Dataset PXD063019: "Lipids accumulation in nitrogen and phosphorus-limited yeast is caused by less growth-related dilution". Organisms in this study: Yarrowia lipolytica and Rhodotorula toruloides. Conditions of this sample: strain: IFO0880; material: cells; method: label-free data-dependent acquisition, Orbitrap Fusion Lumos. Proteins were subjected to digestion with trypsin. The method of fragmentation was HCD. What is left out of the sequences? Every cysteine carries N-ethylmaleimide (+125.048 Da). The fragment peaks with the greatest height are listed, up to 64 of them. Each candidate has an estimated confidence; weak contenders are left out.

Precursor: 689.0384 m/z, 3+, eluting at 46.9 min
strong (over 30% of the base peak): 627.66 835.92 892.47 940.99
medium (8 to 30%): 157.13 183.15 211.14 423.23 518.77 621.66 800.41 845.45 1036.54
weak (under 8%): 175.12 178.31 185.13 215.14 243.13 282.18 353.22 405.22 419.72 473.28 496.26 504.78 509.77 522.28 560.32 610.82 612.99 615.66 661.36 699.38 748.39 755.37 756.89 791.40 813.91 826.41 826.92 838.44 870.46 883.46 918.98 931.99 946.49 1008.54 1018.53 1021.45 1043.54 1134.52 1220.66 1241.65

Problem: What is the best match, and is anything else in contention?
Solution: AIPLASDRPTPTPSTSANLR (confidence 0.99)

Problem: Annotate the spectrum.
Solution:
mz,ion
175.12,y1
473.28,y4
560.32,y5
661.36,y6
748.39,y7
845.45,y8
423.23,y8++
946.49,y9
1043.54,y10
522.28,y10++
1241.65,y12
699.38,y13++
756.89,y14++
800.41,y15++
835.92,y16++
892.47,y17++
940.99,y18++
627.66,y18+++
185.13,b2
282.18,b3
1220.66,b12
791.40,y15-H2O++
826.92,y16-H2O++
883.46,y17-H2O++
931.99,y18-H2O++
157.13,a2
183.15,IP-CO internal
211.14,IP internal